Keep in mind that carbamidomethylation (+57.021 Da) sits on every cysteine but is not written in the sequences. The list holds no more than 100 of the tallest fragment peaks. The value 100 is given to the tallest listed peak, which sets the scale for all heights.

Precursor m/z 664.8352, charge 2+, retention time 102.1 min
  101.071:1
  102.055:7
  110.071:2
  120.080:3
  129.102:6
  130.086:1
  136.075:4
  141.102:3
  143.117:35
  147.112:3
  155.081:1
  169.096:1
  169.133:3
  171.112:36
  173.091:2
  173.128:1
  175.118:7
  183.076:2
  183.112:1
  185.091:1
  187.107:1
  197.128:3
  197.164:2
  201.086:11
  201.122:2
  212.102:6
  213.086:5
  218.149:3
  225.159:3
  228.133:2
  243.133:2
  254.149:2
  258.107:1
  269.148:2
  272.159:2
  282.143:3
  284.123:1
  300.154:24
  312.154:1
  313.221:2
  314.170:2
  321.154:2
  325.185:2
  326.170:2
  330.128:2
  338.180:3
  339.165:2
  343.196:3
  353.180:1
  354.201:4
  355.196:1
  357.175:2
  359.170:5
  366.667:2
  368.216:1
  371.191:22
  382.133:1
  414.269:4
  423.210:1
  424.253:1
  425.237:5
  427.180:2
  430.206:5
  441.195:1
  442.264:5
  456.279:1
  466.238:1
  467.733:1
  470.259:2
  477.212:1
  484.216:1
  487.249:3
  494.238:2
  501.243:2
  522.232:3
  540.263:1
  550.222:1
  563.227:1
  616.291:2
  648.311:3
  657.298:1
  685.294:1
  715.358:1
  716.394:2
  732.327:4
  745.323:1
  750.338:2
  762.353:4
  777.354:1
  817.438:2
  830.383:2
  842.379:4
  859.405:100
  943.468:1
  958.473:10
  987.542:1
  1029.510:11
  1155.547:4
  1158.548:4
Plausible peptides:
1. GLEAVPNFYYR (99%)
Order not fixed by the main ion series: G1-L2
Identified fragments: 859.405 y6, 171.112 b2, 143.117 a2, 300.154 b3, 371.191 b4, 201.086 int(EA), 1029.510 y8, 958.473 y7, 175.118 y1, 102.055 Imm-E, 212.102 int(PN), 359.170 int(PNF), 430.206 y6^2, 442.264 a5, 842.379 y6-NH3, 136.075 Imm-Y, 1158.548 y9, 762.353 y5, 343.196 a4, 282.143 b3-H2O, 522.232 int(PNFY), 648.311 y4, 197.128 int(VP), 120.080 Imm-F, 169.133 int(VP-CO), 338.180 y2, 501.243 y3, 183.076 int(EA-H2O), 470.259 b5, 321.154 y2-NH3, 173.091 int(EA-CO), 272.159 a3, 314.170 int(LEA), 243.133 int(LE), 685.294 int(PNFYY), 353.180 b4-H2O, 484.216 y3-NH3, 745.323 y5-NH3

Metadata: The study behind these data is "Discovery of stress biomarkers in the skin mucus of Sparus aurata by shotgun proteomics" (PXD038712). Source species: Sparus aurata. Experimental condition: material: skin mucus; treatment: repeated net-handling. Digestion of the proteins employed trypsin. Instrument of acquisition: Q Exactive.